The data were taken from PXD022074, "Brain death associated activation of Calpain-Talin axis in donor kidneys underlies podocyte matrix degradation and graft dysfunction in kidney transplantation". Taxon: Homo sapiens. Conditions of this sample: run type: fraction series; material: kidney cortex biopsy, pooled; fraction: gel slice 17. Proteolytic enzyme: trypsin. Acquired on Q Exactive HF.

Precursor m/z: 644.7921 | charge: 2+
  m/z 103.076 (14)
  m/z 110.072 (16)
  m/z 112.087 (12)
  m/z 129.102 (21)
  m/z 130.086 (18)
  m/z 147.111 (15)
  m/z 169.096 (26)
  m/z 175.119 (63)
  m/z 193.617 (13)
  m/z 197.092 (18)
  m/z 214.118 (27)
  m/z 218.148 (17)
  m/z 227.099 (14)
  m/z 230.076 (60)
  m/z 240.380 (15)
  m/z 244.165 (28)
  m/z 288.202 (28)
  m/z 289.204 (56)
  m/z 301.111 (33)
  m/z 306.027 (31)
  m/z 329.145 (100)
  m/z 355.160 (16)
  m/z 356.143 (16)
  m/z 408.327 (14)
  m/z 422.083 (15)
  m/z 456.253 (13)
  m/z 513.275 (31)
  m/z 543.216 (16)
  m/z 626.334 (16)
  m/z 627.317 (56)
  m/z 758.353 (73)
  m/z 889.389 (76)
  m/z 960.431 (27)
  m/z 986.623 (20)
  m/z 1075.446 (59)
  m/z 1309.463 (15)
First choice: VNDAMNMGHTAK
Est. probability: 98%
Backbone bonds with an ion: 8 of 11; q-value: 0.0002; Source protein: Ubiquinone biosynthesis protein COQ9, mitochondrial (COQ9, O75208); Measured neutral mass: 1287.570 Da; Residues the ladder does not order: V1-N2, N6-M7, H9-T10
Fragment matches: 110.072 is imm(H), 129.102 is y1-H2O, 130.086 is y1-NH3, 147.111 is y1, 197.092 is b2-NH3, 214.118 is b2, 218.148 is y2, 230.076 is ND internal, 301.111 is NDA internal, 329.145 is b3, 456.253 is y4, 513.275 is y5, 758.353 is y7, 889.389 is y8, 960.431 is y9, 1075.446 is y10